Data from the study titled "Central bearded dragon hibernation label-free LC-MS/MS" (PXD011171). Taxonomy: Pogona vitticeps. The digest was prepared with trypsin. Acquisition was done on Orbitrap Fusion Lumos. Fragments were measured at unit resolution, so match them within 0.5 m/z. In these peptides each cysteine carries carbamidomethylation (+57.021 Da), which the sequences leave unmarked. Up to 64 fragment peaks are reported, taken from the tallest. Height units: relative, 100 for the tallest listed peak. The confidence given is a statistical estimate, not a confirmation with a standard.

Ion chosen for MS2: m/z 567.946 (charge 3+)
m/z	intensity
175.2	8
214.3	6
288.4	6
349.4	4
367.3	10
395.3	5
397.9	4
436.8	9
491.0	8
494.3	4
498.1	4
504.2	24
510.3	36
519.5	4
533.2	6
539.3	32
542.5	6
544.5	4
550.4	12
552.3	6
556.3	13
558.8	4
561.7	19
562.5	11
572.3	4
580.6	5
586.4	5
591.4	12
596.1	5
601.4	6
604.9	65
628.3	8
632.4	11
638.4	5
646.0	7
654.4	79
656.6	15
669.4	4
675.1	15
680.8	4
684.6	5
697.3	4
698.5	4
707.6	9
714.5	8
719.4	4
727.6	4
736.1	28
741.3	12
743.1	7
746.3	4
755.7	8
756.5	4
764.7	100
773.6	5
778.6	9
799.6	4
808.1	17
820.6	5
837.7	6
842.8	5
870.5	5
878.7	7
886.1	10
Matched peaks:
  561.7 y9++
  604.9 y10++
  654.4 y11++
  436.8 y11+++
  736.1 y12++
  808.1 y14++
  539.3 y14+++
  395.3 b4
  494.3 b5
  707.6 b13++
  175.2 y1 or b2
  510.3 y13+++ or b14+++
  556.3 y4-NH3 or b11-H2O++
  764.7 y13++ or b14++
Candidate peptides:
#1 SSGYVSDKMSSREIR - secure, 99%
Bonds covered: 6 of 14 | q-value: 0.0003 | Protein's organism: Pogona vitticeps | Measured neutral mass: 1700.816 Da | Order taken from the database: S2-G3, D7-E13, I14-R15